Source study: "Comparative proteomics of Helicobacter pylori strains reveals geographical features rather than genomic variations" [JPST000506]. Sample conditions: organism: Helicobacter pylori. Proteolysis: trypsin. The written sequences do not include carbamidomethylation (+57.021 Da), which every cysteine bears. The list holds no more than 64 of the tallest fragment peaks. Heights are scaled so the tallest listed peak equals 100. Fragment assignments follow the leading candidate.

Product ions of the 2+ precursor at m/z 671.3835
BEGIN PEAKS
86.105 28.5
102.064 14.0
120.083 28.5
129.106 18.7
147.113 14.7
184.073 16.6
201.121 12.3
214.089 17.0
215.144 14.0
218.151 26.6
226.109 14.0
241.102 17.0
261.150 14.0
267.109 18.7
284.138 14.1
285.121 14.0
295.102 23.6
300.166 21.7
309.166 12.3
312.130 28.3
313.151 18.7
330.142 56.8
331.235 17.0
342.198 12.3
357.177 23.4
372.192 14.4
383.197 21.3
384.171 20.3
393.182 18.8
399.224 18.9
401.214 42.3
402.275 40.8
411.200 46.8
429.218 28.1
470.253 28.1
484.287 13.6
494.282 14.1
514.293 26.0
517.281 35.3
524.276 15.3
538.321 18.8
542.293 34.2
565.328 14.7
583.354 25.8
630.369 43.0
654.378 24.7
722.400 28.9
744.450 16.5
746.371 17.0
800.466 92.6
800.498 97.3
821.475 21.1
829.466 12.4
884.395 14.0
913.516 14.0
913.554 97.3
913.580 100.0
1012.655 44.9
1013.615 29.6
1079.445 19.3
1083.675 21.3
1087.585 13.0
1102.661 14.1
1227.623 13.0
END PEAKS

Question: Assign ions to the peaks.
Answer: 147.11 = y1 +K, 218.15 = y2 +A, 331.24 = y3 +L, 402.28 = y4 +A, 800.50 = y8, 913.58 = y9 +I, 1012.66 = y10 +V, 1083.68 = y11 +A, 330.14 = b5, 429.22 = b6 +V, 542.29 = b7 +I, 201.12 = y2-NH3, 312.13 = b5-H2O, 411.20 = b6-H2O, 524.28 = b7-H2O, 401.21 = a6, 399.22 = int. GLLN[+0.9840]

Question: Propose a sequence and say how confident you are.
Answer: GGGSAVIGLLN[+0.9840]ALAK (0.95)

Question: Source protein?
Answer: Cytosol aminopeptidase (pepA, O25294, Helicobacter pylori), residues 283 to 297.

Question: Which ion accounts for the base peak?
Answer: At m/z 913.580: y9, corresponding to the last 9 residues (IGLLNALAK), charge 1+.